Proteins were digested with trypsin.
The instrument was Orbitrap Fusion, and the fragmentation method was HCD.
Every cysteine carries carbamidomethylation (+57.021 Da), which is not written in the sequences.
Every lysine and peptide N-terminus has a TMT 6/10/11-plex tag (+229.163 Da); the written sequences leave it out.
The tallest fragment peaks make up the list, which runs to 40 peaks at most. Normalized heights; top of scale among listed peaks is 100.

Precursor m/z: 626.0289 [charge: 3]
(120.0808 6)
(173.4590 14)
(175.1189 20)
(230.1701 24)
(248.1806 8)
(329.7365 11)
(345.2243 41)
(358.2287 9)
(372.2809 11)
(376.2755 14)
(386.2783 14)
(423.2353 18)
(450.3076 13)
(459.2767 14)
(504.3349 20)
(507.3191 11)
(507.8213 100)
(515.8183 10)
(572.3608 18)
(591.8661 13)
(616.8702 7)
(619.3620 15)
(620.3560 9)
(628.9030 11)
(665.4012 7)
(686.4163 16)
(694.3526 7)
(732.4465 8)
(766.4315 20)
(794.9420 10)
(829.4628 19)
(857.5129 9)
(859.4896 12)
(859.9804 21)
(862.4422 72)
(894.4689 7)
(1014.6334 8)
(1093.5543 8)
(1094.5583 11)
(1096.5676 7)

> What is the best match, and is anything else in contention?
KAIQDPAFSDGIR (prob. 99%)

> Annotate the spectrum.
175.1189 = y1, 345.2243 = y3, 694.3526 = y6, 862.4422 = y8, 329.7365 = b2²⁺, 386.2783 = b3²⁺, 450.3076 = b4²⁺, 1014.6334 = b5, 507.8213 = b5²⁺, 591.8661 = b7²⁺, 665.4012 = b8²⁺, 766.4315 = b10²⁺, 794.9420 = b11²⁺, 620.3560 = prec-NH3³⁺, 120.0808 = F immonium, 230.1701 = tag ion

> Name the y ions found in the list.
y1, y3, y6 and y8.

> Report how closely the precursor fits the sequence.
Theoretical m/z 626.0279; mass error +1.5 ppm.